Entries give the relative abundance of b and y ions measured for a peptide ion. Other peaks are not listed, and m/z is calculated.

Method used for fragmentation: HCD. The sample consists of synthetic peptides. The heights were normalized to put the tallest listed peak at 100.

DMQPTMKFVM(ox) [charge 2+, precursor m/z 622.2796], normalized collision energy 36
166.053 100 (y1)
247.075 35 (b2)
265.122 18 (y2)
375.133 15 (b3)
412.190 6 (y3)
435.217 9 (y7²⁺)
499.246 3 (y8²⁺)
540.285 16 (y4)
671.326 10 (y5)
772.373 8 (y6)
869.426 39 (y7)

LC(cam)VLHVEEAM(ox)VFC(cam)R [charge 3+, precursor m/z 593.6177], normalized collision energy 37
175.119 36 (y1)
241.613 2 (y3²⁺)
274.122 51 (b2)
312.170 7 (b5²⁺)
335.150 32 (y2)
364.665 4 (y5²⁺)
373.190 34 (b3)
482.218 99 (y3)
486.274 5 (b4)
490.747 11 (b8²⁺)
526.266 3 (b9²⁺)
581.286 100 (y4)
623.333 33 (b5)
647.289 29 (y10²⁺)
703.831 3 (y11²⁺)
722.402 19 (b6)
728.322 16 (y5)
753.366 4 (y12²⁺)
799.359 15 (y6)
833.381 5 (y13²⁺)
851.444 17 (b7)
928.402 14 (y7)
980.487 17 (b8)
1051.524 22 (b9)
1057.444 42 (y8)
1156.513 26 (y9)
1293.571 8 (y10)

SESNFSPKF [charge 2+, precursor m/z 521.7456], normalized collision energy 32
166.086 100 (y1)
217.082 67 (b2)
294.181 23 (y2)
304.114 8 (b3)
391.234 85 (y3)
478.266 42 (y4)
565.225 4 (b5)
625.334 16 (y5)
739.377 10 (y6)
826.409 82 (y7)
955.452 2 (y8)

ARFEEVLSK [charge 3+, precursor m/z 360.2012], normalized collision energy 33
147.113 45 (y1)
174.118 1 (y3²⁺)
188.111 1 (b3²⁺)
223.652 1 (y4²⁺)
228.146 40 (b2)
234.145 100 (y2)
252.632 1 (b4²⁺)
347.229 61 (y3)
375.214 19 (b3)
446.297 13 (y4)
504.257 60 (b4)
575.340 3 (y5)
633.299 63 (b5)
704.383 5 (y6)
732.367 4 (b6)